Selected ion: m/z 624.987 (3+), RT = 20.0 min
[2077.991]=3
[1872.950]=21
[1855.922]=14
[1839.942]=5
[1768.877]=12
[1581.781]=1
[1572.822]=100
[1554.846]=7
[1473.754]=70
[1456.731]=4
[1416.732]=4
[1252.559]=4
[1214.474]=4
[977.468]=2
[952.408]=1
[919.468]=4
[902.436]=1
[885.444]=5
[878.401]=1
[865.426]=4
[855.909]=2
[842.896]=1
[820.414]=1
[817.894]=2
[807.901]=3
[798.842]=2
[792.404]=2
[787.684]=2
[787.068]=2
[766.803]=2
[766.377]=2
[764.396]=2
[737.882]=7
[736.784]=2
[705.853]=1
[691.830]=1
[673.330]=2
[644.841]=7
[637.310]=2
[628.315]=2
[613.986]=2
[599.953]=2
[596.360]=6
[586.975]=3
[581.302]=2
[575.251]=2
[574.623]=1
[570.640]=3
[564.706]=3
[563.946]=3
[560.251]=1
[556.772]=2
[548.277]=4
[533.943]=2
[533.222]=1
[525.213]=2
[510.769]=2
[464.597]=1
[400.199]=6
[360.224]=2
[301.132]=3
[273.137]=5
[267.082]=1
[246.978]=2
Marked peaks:
mz,ion
1572.822,y14
1473.754,y13
1872.950,p
644.841,y11(2+)
400.199,b3
273.137,a2
1416.732,y12
919.468,y8
1456.731,y13-NH3
301.132,b2
586.975,y15(3+)
360.224,y3
Candidate sequences:
  NWVGQIQQHADVHVNK (fairly confident)
Mods: none; Molecular formula: C82H125N27O24; Share of listed intensity explained: 61%; Cleavages seen: 7 of 15; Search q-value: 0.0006; Source protein: Ras-related protein Rab-1 (AM587_10017679, W2GLB2); Position in protein: 104-119; Observed mass: 1871.939 Da; Stretches of unproven order: I6-Q8, H9-H13, V14-K16

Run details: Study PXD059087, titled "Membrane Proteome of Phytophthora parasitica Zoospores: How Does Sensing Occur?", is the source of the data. The sample material stems from Phytophthora nicotianae. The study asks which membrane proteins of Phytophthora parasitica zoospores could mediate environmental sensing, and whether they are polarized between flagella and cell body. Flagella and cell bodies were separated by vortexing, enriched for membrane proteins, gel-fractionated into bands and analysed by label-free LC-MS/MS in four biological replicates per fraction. Sample details: material: zoospore cell body membrane fraction; time: zoospore stage; medium: V8 liquid medium, then 2% water agar for 7 days, zoospores released in water; extract: membrane-enriched (Mem-PER), SDS-PAGE gel band in-gel tryptic digest. Digestion was done with trypsin. Mass spectrometer used: timsTOF Pro.